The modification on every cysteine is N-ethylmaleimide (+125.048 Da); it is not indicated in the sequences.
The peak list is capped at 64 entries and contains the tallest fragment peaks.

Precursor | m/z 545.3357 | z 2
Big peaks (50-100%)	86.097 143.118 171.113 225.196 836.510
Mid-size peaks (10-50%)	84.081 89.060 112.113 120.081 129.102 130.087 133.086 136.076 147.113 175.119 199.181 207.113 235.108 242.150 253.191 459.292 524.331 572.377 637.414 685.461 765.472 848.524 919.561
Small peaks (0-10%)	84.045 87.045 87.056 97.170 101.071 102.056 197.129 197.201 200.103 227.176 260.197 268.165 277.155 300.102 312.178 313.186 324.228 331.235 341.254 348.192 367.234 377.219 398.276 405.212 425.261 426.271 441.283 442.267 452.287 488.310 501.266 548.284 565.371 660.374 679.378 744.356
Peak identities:
147.113 y1 +K
260.197 y2 +L
331.235 y3 +A
459.292 y4 +Q
572.377 y5 +I
685.461 y6 +L
848.524 y7 +Y
919.561 y8 +A
171.113 b2 +GI
242.150 b3 +A
405.212 b4 +Y
129.102 y1-18
130.087 y1-17
441.283 y4-18
442.267 y4-17
143.118 a2
377.219 a4
199.181 int LI-28
200.103 int QA
207.113 int AY-28
227.176 int LI
235.108 int AY
277.155 int YL
313.186 int IQA
348.192 int IAY
426.271 int LIQA
84.045 Q-17 immonium
84.081 K-17 immonium
86.097 L/I immonium
101.071 Q immonium
136.076 Y immonium
Interpretation: GIAYLIQALK
Match confidence: 0.99
Runners-up: n/a
PTMs: none | Precursor mass error: -2.3 ppm | Matched intensity: 59% | Backbone bonds with an ion: 8 of 9 | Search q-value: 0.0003 | Protein: Protein krasavietz (kra, Q9VNE2) | Order not shown by the fragments: G1-I2

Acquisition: Taxon: Drosophila melanogaster. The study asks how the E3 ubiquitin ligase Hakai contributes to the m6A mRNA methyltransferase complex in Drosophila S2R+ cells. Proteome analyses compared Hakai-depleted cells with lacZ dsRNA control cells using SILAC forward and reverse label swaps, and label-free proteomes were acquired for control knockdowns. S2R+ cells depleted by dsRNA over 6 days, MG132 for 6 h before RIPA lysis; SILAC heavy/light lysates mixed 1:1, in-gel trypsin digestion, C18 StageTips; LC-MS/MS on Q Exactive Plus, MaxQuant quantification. Experimental condition: strain: S2R+; material: cells; genotype: control knockdown (lacZ dsRNA). The peptides come from proteins digested with trypsin. Instrument = Q Exactive Plus; fragmentation = HCD.